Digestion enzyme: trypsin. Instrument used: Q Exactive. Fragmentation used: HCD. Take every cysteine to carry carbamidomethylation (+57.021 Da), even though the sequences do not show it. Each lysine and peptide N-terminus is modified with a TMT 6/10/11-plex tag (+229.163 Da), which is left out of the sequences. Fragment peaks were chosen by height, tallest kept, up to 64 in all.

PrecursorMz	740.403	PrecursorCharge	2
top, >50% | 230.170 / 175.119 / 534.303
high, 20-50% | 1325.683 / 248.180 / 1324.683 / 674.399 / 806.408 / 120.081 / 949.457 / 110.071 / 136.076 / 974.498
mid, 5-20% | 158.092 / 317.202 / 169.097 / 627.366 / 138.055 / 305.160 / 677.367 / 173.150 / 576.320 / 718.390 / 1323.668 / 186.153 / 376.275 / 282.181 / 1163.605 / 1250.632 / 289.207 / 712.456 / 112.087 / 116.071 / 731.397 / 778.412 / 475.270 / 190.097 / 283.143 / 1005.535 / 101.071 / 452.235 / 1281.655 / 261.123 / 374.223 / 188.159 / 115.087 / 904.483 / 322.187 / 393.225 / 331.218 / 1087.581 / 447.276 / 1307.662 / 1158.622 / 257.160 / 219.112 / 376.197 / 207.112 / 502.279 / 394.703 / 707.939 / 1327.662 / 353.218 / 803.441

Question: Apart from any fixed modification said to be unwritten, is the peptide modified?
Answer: None to report.

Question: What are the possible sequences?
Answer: SGTTTEPAIAFR
Probability: 0.99

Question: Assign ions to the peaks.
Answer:
230.17	tag ion
175.12	y1
674.40	y6
806.41	b6
120.08	imm. F
974.50	b8
158.09	y1-NH3
317.20	b1
305.16	y2-NH3
677.37	b5
576.32	b4
282.18	PAI internal
1163.61	y11
289.21	a1
112.09	imm. R-NH3
731.40	precursor-H2O^2
778.41	a6
475.27	b3
1005.54	y9
374.22	b2
904.48	y8
322.19	y2
393.23	y3
1087.58	b9
447.28	a3
1158.62	b10
376.20	y3-NH3
353.22	PAIA internal
803.44	y7